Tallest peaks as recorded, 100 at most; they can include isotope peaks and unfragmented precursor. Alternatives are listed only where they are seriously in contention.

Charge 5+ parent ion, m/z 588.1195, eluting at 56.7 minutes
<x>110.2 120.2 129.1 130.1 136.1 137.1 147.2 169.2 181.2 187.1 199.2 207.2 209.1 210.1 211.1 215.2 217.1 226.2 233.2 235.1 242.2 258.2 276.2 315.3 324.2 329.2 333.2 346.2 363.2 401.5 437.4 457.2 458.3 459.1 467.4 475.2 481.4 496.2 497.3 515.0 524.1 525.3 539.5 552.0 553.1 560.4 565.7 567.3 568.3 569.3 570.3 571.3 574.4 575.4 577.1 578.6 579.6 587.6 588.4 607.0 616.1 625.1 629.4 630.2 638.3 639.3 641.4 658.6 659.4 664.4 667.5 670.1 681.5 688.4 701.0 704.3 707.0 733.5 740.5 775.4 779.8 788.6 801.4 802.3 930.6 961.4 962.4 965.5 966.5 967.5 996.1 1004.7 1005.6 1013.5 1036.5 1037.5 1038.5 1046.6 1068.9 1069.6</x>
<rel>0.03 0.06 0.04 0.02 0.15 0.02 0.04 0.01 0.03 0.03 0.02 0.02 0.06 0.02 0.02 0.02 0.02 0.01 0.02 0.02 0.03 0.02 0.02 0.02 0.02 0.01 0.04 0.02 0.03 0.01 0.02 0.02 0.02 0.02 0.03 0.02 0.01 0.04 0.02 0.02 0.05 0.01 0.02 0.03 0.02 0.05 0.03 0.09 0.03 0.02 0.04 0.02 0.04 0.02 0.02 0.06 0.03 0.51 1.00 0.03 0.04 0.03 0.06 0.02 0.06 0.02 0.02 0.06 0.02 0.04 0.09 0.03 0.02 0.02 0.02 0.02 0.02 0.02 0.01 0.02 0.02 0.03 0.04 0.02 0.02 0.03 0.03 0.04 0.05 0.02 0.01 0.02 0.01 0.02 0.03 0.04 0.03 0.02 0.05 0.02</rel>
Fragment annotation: 110.2 H immonium, 129.1 y1-18, 136.1 Y immonium, 147.2 y1, 242.2 b2, 258.2 y2-18, 276.2 y2, 333.2 y3, 467.4 b8^2, 496.2 y4, 524.1 b9^2, 560.4 y10^2, 567.3 y5, 568.3 y5 13C, 638.3 y6, 639.3 y6 13C, 681.5 b12^2, 733.5 b6, 788.6 y14^2, 801.4 y7, 802.3 y7 13C, 1004.7 b18^2, 1046.6 b9, 1068.9 b19^2
First choice: LQLKHLSLLTTLSNRVCSQYAAYGEK
Conf.: 99%
Molecular formula: C130H214N36O39S
Calculated monoisotopic mass: 2935.5590 Da
Error: +0.7 ppm
Share of listed intensity explained: 22%
Bonds covered: 14 of 25
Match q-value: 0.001
Source protein: Vitamin D-binding protein (GC, P02774)
Organism: Homo sapiens

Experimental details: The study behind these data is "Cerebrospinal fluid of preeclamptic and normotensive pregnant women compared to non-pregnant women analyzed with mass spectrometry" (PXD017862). The sample was taken from Homo sapiens. Conditions of this sample: material: cerebrospinal fluid; clinical group: non-pregnant. Enzyme: trypsin. MS/MS on Orbitrap Fusion Lumos, fragmentation by HCD. Fragments were measured at unit resolution, so match them within 0.5 m/z.